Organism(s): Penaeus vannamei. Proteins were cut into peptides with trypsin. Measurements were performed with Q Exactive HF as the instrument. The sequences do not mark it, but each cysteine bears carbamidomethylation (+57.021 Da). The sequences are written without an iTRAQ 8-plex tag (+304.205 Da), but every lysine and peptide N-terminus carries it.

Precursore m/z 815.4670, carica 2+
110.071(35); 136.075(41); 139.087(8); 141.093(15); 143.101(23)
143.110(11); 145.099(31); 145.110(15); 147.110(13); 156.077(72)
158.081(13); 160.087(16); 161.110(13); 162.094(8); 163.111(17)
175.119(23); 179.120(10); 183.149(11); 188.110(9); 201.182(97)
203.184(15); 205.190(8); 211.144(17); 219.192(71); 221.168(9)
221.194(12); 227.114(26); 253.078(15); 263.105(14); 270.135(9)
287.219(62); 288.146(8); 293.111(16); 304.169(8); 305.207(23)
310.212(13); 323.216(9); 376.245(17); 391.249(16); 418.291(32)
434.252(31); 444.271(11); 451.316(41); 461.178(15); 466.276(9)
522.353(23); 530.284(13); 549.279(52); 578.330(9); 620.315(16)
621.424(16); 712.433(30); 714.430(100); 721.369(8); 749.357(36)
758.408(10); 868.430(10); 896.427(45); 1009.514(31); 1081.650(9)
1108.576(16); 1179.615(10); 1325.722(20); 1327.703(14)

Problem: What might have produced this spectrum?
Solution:
  EDAEFIVAK (confidence 0.99)

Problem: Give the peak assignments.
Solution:
451.316 y1+
522.353 y2+
621.424 y3+
1081.650 y7+
434.252 b1+
549.279 b2+
620.315 b3+
749.357 b4+
896.427 b5+
1009.514 b6+
1108.576 b7+
1179.615 b8+
868.430 a5+

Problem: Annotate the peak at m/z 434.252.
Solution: Identity of m/z 434.252: b1+ - the first residue (E), charge 1+.